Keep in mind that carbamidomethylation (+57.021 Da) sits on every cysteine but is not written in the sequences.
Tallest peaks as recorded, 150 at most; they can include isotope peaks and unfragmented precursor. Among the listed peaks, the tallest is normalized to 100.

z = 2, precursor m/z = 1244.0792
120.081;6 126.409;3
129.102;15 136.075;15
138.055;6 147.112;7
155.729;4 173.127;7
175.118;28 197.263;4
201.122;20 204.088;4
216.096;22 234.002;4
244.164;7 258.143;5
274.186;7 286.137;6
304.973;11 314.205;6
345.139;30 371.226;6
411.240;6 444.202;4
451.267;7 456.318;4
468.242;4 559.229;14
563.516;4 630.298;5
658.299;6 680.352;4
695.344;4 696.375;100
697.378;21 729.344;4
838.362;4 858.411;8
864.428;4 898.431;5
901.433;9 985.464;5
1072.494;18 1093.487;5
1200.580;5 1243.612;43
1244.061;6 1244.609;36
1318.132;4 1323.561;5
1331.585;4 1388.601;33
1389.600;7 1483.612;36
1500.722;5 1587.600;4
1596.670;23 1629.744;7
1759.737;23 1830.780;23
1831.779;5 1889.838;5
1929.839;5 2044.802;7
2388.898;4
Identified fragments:
y1 175.118
y2 274.186
y3 411.240
y6 696.375
y8 898.431
y9 985.464
y10 1072.494
y13 1331.585
y14 1388.601
y16 1629.744
b2 201.122
b3 314.205
b4 371.226
b9 858.411
a2 173.127
int. GLD 286.137
y6 iso1 697.378
y14 iso1 1389.600
Likeliest peptide: SLLGLDSGDLQGGSDSSSDPSTHVR (prob. 99%)
Modified residues: none
Molecular formula: C100H163N31O43
Calculated mass: 2486.1521 Da
Error: -3.3 ppm
Share of listed intensity explained: 39%
Backbone bonds with an ion: 13 of 24
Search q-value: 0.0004
Looks chimeric with: SQEVDVAYICTESSSHEDYIR (2+, m/z 1244.55): b2 216.096, b3 345.139, y3 451.267, b5 559.229, b6 658.299, y9 1093.487, y12 1483.612, y15 1830.780

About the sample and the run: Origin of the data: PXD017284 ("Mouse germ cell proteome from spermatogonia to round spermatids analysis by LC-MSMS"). organism=Mus musculus. The sample: material: male germ cells; fraction: fraction 1. The protein sample was treated with trypsin for digestion. Measured on Q Exactive HF (HCD).